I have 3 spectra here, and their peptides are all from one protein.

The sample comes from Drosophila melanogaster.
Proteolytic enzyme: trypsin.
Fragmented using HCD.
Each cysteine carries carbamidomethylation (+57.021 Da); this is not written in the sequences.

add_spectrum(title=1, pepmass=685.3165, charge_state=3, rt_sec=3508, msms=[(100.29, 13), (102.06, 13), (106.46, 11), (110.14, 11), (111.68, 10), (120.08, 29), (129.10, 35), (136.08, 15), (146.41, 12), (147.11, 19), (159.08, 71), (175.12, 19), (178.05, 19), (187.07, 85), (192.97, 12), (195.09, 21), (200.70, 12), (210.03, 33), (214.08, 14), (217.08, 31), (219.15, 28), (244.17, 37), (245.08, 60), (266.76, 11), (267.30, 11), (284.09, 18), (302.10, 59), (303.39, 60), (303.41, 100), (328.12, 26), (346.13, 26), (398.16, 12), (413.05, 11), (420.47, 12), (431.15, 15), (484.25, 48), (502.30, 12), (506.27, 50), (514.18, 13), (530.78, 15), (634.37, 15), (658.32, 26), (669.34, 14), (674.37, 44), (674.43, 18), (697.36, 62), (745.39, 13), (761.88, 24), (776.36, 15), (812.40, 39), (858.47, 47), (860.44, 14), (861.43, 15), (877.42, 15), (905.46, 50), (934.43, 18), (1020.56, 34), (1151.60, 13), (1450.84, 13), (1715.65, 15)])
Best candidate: DADETEGGGAMGSGGKKPFSR
Match confidence: 0.99
Alternatives: n/a
Assigned peaks: imm E 102.06 | imm F 120.08 | a2+ 159.08 | y1+ 175.12 | b2+ 187.07 | b3-H2O+ 284.09 | b3+ 302.10 | int. DET-H2O 328.12 | int. DET 346.13 | b4+ 431.15 | y4+ 506.27 | b5-H2O+ 514.18 | y5+ 634.37 | y15++ 697.36 | y16++ 761.88 | y17++ 812.40 | y19++ 934.43 | y10+ 1020.56 | y11+ 1151.60

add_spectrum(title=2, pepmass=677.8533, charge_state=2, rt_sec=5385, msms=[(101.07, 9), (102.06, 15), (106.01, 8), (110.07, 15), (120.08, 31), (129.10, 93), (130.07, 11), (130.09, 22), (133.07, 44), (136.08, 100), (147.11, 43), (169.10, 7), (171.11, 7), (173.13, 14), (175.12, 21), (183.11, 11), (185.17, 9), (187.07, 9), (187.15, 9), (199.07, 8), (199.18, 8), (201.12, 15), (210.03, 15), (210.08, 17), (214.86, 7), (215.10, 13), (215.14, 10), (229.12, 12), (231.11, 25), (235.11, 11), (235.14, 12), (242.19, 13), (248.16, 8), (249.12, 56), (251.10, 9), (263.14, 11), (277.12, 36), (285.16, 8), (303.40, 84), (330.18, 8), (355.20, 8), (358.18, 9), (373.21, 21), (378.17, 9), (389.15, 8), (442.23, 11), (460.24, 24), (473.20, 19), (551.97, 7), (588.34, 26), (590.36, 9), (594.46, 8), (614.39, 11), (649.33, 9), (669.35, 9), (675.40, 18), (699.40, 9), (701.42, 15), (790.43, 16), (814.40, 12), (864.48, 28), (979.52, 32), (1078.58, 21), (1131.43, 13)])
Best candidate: EFVDYLKSPEK
Match confidence: 0.99
Alternatives: n/a
Assigned peaks: a1+ 102.06 | imm F 120.08 | y1-H2O+ 129.10 | y1-NH3+ 130.09 | imm Y 136.08 | y1+ 147.11 | int. VD 215.10 | int. LK 242.19 | a2+ 249.12 | b2+ 277.12 | y3-H2O+ 355.20 | b3-H2O+ 358.18 | y3+ 373.21 | int. VDY 378.17 | y4-H2O+ 442.23 | y4+ 460.24 | b4-H2O+ 473.20 | y5+ 588.34 | y6+ 701.42 | y7+ 864.48 | y8+ 979.52 | y9+ 1078.58

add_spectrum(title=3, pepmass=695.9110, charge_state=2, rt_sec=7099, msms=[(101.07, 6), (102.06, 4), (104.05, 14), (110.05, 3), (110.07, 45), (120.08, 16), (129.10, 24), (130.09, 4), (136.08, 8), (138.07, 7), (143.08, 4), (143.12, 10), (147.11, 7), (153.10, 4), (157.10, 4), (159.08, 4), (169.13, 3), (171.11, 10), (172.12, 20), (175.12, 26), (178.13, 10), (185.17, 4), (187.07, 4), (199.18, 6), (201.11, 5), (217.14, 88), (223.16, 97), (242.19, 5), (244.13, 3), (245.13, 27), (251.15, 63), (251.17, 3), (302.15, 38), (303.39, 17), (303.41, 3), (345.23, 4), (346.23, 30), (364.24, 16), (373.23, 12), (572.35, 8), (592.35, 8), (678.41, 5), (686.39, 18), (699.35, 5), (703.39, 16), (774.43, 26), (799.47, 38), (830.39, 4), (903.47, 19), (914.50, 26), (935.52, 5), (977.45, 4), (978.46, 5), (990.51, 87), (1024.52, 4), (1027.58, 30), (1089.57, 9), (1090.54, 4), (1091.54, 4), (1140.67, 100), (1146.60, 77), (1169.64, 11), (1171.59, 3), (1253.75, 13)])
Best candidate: HILIDLPTLAER
Match confidence: 0.99
Alternatives: n/a
Assigned peaks: imm E 102.06 | imm H 110.07 | y1+ 175.12 | a2+ 223.16 | b2+ 251.15 | b3-H2O+ 346.23 | b3+ 364.24 | b5+ 592.35 | y6+ 686.39 | y7+ 799.47 | y8+ 914.50 | y9+ 1027.58 | y10+ 1140.67 | y11+ 1253.75

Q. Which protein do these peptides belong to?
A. EG:100G10.7 protein (Spg7, O76867).

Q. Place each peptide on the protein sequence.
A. EFVDYLKSPEK (355-365), HILIDLPTLAER (508-519), DADETEGGGAMGSGGKKPFSR (712-732).

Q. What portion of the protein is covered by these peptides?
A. They cover 5% of the protein, 44 of its 819 residues.